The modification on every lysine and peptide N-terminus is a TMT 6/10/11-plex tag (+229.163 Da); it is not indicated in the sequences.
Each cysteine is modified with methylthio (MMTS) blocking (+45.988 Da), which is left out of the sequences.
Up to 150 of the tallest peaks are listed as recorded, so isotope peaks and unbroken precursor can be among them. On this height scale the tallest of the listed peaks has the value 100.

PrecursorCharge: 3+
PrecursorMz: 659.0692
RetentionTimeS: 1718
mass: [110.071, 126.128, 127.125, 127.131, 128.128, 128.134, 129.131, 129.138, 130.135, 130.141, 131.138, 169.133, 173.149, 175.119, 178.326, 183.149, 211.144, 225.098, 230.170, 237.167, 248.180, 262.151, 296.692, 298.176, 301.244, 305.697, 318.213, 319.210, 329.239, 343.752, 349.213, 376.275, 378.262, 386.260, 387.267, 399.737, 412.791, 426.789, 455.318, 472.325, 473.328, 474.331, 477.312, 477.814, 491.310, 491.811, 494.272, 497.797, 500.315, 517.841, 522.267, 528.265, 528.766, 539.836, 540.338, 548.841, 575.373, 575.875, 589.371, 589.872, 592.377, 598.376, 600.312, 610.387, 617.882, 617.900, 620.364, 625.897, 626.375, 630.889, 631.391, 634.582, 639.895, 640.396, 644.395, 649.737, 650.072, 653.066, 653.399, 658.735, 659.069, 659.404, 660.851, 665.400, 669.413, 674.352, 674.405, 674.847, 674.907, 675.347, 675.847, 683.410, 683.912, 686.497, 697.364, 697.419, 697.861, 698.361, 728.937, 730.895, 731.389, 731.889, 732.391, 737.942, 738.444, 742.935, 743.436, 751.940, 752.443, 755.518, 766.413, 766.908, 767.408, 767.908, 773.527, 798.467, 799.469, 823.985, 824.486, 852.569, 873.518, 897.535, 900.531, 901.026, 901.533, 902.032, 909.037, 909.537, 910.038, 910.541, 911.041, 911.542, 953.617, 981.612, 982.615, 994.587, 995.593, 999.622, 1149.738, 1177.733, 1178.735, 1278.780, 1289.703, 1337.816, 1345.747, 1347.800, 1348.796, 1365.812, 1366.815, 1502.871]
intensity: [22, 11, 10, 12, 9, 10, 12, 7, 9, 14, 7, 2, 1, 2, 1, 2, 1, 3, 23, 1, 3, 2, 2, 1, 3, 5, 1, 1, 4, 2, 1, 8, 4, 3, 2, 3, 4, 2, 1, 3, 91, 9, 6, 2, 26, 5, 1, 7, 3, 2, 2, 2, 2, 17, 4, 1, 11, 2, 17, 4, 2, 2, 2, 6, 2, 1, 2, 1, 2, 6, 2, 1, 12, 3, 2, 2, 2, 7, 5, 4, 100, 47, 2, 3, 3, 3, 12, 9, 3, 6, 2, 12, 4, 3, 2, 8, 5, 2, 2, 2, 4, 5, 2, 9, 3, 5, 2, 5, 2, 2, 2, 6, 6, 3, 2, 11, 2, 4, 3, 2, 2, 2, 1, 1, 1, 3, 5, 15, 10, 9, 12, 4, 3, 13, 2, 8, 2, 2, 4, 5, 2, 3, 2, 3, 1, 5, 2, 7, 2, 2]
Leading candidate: VKS[Dehydrated]PEPVTSHPK
Assignment confidence: probable, 85%
Chemical formula: C82[13C]12H154N19[15N]3O23
Calculated monoisotopic mass: 1974.1871 Da
Precursor mass error: -0.7 ppm
Explained intensity: 75%
Backbone bonds with an ion: 11 of 11
From protein: Titin (Ttn, A2ASS6)
Location: 34474-34485
Species: Mus musculus
Observed mass: 1974.186 Da
Order taken from the database: none
Fragment matches: [(110.071, "immonium H"), (126.128, "reporter"), (127.125, "reporter"), (127.131, "reporter"), (128.128, "reporter"), (128.134, "reporter"), (129.131, "reporter"), (129.138, "reporter"), (130.135, "reporter"), (130.141, "reporter"), (131.138, "reporter"), (225.098, "int(SH)"), (230.170, "tag ion"), (237.167, "y2^2"), (298.176, "int(PVT)"), (301.244, "a1"), (305.697, "y3^2"), (329.239, "b1"), (343.752, "b2^2"), (349.213, "y4^2"), (376.275, "y1"), (378.262, "b3^2"), (399.737, "y5^2"), (426.789, "b4^2"), (455.318, "y2-H2O"), (473.328, "y2"), (474.331, "y2 M+1"), (491.310, "b5^2"), (491.811, "b5^2 M+1"), (497.797, "y7^2"), (522.267, "int(PVTSH)"), (539.836, "b6^2"), (540.338, "b6^2 M+1"), (589.371, "b7^2"), (589.872, "b7^2 M+1"), (592.377, "y3-H2O"), (610.387, "y3"), (630.889, "b8-H2O^2"), (631.391, "b8-H2O^2 M+1"), (639.895, "b8^2"), (640.396, "b8^2 M+1"), (653.066, "precursor-H2O^3"), (653.399, "precursor-H2O^3 M+1"), (659.069, "precursor^3"), (659.404, "precursor^3 M+1"), (674.405, "b9-H2O^2"), (674.907, "b9-H2O^2 M+1"), (683.410, "b9^2"), (683.912, "b9^2 M+1"), (686.497, "b2"), (697.419, "y4"), (742.935, "b10-H2O^2"), (743.436, "b10-H2O^2 M+1"), (751.940, "b10^2"), (752.443, "b10^2 M+1"), (755.518, "b3"), (798.467, "y5"), (799.469, "y5 M+1"), (823.985, "y11^2"), (824.486, "y11^2 M+1"), (852.569, "b4"), (897.535, "y6"), (953.617, "a5"), (981.612, "b5"), (982.615, "b5 M+1"), (994.587, "y7"), (995.593, "y7 M+1"), (1149.738, "a7"), (1177.733, "b7"), (1178.735, "b7 M+1"), (1278.780, "b8"), (1289.703, "y10"), (1337.816, "a9"), (1347.800, "b9-H2O"), (1348.796, "b9-H2O M+1"), (1365.812, "b9"), (1366.815, "b9 M+1"), (1502.871, "b10")]

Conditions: The sample comes from Mus musculus. The sample was digested using trypsin. Acquisition was done on Orbitrap Fusion Lumos.